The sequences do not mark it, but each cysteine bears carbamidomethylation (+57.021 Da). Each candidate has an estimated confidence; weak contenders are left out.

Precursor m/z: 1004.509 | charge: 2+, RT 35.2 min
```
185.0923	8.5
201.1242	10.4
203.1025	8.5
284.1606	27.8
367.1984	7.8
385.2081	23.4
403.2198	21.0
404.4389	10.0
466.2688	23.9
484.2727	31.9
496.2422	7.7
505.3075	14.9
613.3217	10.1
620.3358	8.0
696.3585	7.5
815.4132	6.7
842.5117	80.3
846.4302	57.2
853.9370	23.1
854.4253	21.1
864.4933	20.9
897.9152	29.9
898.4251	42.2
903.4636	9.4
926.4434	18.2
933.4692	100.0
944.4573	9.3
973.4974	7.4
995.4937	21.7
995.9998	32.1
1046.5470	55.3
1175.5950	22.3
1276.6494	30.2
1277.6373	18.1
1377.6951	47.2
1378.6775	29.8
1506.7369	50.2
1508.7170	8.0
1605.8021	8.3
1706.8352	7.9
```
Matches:
1) TTVTVETTEISPEDTTRK (firm, 99%)
PTMs: none
Matched intensity: 66%
Bond coverage: 12 of 17
Source protein: Leucine-rich repeat-containing protein 4 (LRRC4, Q9HBW1)
Taxon: Homo sapiens
Precursor neutral mass: 2007.003 Da
Peaks accounted for: b2-H2O at 185.09, TV internal at 201.12, b2 at 203.10, b3-H2O at 284.16, b4-H2O at 385.21, b4 at 403.22, b5-H2O at 484.27, y4 at 505.31, b6-H2O at 613.32, y5 at 620.34, b8-H2O at 815.41, y7 at 846.43, y15++ at 853.94, y16++ at 903.46, y8 at 933.47, b9-H2O at 944.46, precursor-H2O++ at 995.49, precursor-NH3++ at 996.00, y9 at 1046.55, y10 at 1175.60, y11 at 1276.65, y12 at 1377.70, y13 at 1506.74, y14 at 1605.80, y15 at 1706.84

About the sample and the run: In terms of species, the sample is from Homo sapiens. Peptide fragmentation: HCD.